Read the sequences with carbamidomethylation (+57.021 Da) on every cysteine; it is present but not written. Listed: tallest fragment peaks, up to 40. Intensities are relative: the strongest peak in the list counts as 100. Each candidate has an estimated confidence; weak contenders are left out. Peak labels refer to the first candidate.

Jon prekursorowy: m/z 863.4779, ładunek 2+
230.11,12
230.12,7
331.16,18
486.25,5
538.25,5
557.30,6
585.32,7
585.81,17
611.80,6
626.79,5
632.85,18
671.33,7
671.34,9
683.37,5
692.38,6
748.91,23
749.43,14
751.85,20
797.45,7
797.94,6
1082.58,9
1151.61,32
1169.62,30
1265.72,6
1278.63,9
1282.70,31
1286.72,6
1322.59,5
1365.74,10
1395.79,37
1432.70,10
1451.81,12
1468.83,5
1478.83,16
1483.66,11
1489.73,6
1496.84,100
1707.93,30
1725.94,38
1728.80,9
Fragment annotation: 230.11 -> y2+; 331.16 -> y3+; 585.32 -> b11++; 632.85 -> b12-H2O++; 748.91 -> b14++; 797.45 -> b15++; 1082.58 -> b10+; 1151.61 -> b11-H2O+; 1169.62 -> b11+; 1282.70 -> b12+; 1395.79 -> b13+; 1478.83 -> b14-H2O+; 1496.84 -> b14+; 1725.94 -> precursor+
Rank 1: VLRDDIGEALSLLTPN (prob. 90%)
Mods: none; Molecular formula: C75H128N20O26; Calculated mass: 1724.9309 Da; Share of listed intensity explained: 61%; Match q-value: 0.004; Observed mass: 1724.941 Da; Cleavage: one end was not made by the enzyme

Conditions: Proteins extracted in SDT buffer at 95°C, FASP digestion with trypsin, peptides extracted with formic acid/acetonitrile into PEG-preloaded vials; nanoLC (RSLC, 2-column, 108 min) DDA on timsTOF HT. The digestion used trypsin. Analysis was carried out on timsTOF HT.